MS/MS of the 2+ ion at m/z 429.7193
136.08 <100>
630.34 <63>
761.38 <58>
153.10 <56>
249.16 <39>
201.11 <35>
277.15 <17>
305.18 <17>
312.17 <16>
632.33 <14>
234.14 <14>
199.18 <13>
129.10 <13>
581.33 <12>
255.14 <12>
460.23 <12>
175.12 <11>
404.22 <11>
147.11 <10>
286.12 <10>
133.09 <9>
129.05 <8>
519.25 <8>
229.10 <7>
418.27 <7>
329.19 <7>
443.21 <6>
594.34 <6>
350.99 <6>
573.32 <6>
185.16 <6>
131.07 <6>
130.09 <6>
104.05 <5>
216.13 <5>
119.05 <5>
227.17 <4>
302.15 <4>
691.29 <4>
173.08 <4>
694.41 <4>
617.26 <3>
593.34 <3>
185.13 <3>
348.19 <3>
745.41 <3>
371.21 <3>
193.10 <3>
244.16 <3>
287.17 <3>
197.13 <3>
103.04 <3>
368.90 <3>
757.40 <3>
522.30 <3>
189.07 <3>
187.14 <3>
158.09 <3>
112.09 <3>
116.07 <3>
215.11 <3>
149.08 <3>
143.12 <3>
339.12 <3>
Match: PMGLMGPR
Probability correct: 99%
Modifications: none
Elemental formula: C36H63N11O9S2
Precursor mass error: -1.3 ppm
Cleavages seen: 6 of 7
From protein: Collagen alpha-2(I) chain (COL1A2, P08123)
Residues: 92-99
Species: Homo sapiens
Cleavage: one end was not made by the enzyme
Fragment assignments: {"M immonium": 104.05, "R-NH3 immonium": 112.09, "y1-NH3+": 158.09, "y1+": 175.12, "a2+": 201.11, "b2+": 229.10, "y2-NH3+": 255.14, "b3+": 286.12, "internal MGL": 302.15, "y3-NH3+": 312.17, "y3+": 329.19, "y4-NH3+": 443.21, "y4+": 460.23, "y5+": 573.32, "y6+": 630.34, "y7+": 761.38}

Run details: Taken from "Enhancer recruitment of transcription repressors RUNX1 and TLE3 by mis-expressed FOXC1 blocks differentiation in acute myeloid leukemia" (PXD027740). Taxon: Homo sapiens. Experimental condition: strain: Fujioka; material: cultured cells, crosslinked nuclear lysate; clinical group: acute myeloid leukemia; treatment: IgG isotype control pull-down; extract: RIME immunoprecipitate. Enzyme: trypsin. Peptides were fragmented with HCD and the spectra were recorded on Q Exactive.